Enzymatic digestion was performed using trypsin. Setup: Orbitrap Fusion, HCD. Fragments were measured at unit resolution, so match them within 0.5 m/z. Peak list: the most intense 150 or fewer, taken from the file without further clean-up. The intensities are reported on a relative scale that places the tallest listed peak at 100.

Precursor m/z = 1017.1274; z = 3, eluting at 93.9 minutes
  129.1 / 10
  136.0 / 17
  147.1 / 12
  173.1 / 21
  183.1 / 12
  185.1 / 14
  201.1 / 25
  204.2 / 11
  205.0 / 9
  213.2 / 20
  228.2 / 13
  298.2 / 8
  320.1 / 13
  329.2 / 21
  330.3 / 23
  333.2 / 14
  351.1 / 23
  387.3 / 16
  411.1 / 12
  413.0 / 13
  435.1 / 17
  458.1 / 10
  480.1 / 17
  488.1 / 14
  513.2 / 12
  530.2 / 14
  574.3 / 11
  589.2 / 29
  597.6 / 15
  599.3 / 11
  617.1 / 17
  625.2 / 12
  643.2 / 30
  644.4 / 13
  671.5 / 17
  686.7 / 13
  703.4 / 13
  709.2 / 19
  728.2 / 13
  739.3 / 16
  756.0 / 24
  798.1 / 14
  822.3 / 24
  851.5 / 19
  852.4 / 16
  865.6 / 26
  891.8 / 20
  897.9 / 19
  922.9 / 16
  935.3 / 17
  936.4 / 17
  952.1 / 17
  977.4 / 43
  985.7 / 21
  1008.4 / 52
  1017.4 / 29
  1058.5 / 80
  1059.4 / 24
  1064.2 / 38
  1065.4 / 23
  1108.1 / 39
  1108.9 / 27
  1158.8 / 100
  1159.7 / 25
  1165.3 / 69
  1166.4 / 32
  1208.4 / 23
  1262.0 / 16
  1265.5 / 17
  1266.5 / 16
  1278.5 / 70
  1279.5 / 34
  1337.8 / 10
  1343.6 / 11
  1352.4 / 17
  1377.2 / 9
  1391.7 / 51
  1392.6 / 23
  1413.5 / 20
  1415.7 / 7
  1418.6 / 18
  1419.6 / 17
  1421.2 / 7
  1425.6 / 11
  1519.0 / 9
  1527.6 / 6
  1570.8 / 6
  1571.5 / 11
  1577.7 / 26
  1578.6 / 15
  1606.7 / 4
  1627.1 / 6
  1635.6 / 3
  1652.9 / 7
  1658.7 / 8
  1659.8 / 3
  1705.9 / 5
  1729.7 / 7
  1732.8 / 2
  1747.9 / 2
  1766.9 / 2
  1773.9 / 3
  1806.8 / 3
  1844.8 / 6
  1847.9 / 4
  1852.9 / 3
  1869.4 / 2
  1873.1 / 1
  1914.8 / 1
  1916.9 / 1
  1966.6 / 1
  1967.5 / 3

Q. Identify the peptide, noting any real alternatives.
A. EAFGDDVTVTGIDAMNPSTREDFTEFGK
Match confidence: 0.99

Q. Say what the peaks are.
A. 1158.8 is y21^2, 1058.5 is y19^2, 1008.4 is y18^2, 1391.7 is b14, 1108.1 is y20^2, 865.6 is y15^2, 201.1 is b2, 1392.6 is b14 isotope, 351.1 is y3, 1208.4 is y22^2, 173.1 is a2, 1413.5 is y12, 1265.5 is y23^2, 480.1 is y4, 617.1 is b6-H2O, 387.3 is b4-H2O, 739.3 is y20^3, 922.9 is y16^2, 333.2 is y3-H2O, 320.1 is a3, 728.2 is y6, 147.1 is y1, 183.1 is b2-H2O, 204.2 is y2, 1425.6 is y26^2, 129.1 is y1-H2O, 1658.7 is y14, 1729.7 is y15, 1527.6 is y13, 1844.8 is y16, 1659.8 is y14 isotope

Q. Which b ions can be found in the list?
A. b2 and b14.

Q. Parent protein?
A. Eukaryotic translation initiation factor 3 30 kDa subunit (XELAEV_18018480mg, A0A974HTG4), residues 125 to 152; it is shared, with other genes numbering 2.